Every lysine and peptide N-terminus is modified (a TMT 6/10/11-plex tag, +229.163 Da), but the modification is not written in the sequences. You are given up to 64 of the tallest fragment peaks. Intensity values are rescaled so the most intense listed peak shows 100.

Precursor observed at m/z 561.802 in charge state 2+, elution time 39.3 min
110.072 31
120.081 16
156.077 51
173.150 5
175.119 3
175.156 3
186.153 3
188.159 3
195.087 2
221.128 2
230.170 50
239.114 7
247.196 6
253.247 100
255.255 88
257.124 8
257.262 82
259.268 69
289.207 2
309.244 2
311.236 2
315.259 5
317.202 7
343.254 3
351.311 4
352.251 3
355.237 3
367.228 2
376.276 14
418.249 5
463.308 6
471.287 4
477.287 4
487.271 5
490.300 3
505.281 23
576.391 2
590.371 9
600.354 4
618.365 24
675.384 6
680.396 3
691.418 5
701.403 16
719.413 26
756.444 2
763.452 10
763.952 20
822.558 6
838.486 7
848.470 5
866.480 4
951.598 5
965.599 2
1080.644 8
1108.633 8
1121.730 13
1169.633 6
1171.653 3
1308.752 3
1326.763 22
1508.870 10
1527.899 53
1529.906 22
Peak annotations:
- y1 +H, 156.077
- y2 +T, 257.124
- b1 +S, 317.202
- b2 +T, 418.249
- b3 +S, 505.281
- b4 +L, 618.365
- b5 +T, 719.413
- b6 +F, 866.480
- y2-H2O, 239.114
- b3-H2O, 487.271
- b4-H2O, 600.354
- b5-H2O, 701.403
- b6-H2O, 848.470
- a1, 289.207
- a3, 477.287
- a4, 590.371
- a5, 691.418
- a6, 838.486
- imm. H, 110.072
- imm. F, 120.081
- tag ion, 230.170
Call: STSLTFTH, 99%
Modified residues: only the fixed ones
Chemical formula: C47[13C]4H80N11[15N]O16
Calculated mass: 1121.5920 Da
From protein: Stress-response A/B barrel domain-containing protein (KIW84_040625, A0A9D4X7K7)
Protein's organism: Pisum sativum
Cleavage: one end was not made by the enzyme

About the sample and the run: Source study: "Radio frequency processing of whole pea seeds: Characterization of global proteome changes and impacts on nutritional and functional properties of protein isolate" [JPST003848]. Species: Lathyrus oleraceus subsp. oleraceus. Conditions of this sample: material: seed protein isolate. The protease used was trypsin. The peptides were measured on Q Exactive.